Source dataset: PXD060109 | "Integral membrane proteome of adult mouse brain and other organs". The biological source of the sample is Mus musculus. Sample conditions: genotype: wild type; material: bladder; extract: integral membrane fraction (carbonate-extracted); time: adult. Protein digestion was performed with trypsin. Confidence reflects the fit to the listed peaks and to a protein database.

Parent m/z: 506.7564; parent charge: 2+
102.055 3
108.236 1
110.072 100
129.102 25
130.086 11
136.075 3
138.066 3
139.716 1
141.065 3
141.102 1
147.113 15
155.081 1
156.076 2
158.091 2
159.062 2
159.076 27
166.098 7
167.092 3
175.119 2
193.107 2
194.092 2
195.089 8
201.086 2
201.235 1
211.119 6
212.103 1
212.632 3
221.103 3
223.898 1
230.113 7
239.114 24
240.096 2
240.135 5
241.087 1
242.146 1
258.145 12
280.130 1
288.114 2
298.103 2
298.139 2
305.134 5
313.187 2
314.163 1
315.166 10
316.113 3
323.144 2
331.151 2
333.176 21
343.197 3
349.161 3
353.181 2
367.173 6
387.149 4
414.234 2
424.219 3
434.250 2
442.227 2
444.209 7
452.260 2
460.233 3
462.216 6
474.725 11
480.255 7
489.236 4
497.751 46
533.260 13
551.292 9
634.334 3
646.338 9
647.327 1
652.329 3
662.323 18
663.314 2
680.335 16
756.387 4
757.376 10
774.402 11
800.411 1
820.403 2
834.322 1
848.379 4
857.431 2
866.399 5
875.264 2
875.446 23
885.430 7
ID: HTQLAEE(+57.02)K 0.90
Chemical formula: C42H69N13O16
Mass error: -0.3 ppm
Explained intensity: 73%
Protein match: Myosin-11 (Myh11, O08638)
Protein positions: 882-889
Organism: Mus musculus
Precursor neutral mass: 1011.498 Da
Residues the ladder does not order: none
Identified fragments:
  102.055 imm(E)
  110.072 imm(H)
  129.102 y1-H2O
  130.086 y1-NH3
  147.113 y1
  201.086 internal-AE
  211.119 a2
  212.103 internal-TQ-H2O
  221.103 b2-H2O
  230.113 internal-TQ
  239.114 b2
  298.103 internal-EE(+57.02)-H2O
  313.187 internal-QLA
  315.166 y2-H2O
  316.113 internal-EE(+57.02)
  333.176 y2
  343.197 internal-TQL
  349.161 b3-H2O
  367.173 b3
  387.149 internal-AEE(+57.02)
  414.234 internal-TQLA
  442.227 internal-QLAE
  444.209 y3-H2O
  452.260 a4
  462.216 y3
  480.255 b4
  497.751 precursor-H2O^2
  533.260 y4
  551.292 b5
  646.338 y5
  662.323 b6-H2O
  663.314 b6-NH3
  680.335 b6
  756.387 y6-H2O
  757.376 y6-NH3
  774.402 y6
  857.431 y7-H2O
  866.399 b7
  875.446 y7